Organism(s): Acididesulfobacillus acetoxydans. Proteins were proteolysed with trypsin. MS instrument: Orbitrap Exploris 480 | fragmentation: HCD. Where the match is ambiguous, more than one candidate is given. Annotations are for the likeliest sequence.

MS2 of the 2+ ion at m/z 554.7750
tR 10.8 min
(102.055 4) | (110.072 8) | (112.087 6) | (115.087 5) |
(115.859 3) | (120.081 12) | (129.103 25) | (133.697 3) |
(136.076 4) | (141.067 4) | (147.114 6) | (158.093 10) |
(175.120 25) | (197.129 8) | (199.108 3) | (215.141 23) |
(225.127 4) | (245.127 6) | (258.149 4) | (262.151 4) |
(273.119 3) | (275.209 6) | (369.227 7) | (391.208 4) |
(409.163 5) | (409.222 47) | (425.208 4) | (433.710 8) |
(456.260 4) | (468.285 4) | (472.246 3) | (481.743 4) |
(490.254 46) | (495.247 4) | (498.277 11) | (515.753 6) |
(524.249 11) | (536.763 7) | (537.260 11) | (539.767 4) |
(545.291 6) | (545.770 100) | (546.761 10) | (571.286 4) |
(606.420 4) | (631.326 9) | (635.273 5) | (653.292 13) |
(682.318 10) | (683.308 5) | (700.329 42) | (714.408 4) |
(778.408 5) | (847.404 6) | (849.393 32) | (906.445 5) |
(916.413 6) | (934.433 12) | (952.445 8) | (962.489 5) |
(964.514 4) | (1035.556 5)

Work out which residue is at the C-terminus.
Arginine, written R.

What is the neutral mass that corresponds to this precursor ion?
Take the m/z, subtract 1.00728, multiply what remains by 2, and you get 1107.535 Da.

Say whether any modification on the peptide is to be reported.
No.

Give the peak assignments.
102.055: a1, 112.087: immonium R-NH3, 120.081: immonium F, 158.093: y1-NH3, 175.120: y1, 215.141: a2, 225.127: b2-H2O, 245.127: y2-NH3, 262.151: y2, 391.208: y3-H2O, 409.222: y3, 433.710: y7++, 456.260: b4, 481.743: y8-NH3++, 490.254: y8++, 524.249: y4, 545.770: parent-H2O++, 653.292: y5, 682.318: b6-H2O, 683.308: b6-NH3, 700.329: b6, 847.404: b7, 849.393: y7-NH3, 916.413: b8-H2O, 934.433: b8

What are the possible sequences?
ELGREDFSR (99%)

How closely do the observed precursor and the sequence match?
Error in ppm: +4.1 (calculated m/z 554.7727).

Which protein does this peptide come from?
Amidohydrolase family (DEACI_0287, A0A8S0Y4I6), residues 326 to 334.

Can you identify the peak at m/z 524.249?
The peak at m/z 524.249 is assigned to y4, which represents the last 4 residues (DFSR), charge 1+.

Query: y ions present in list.
y1, y2, y3, y4, y5, y7 and y8.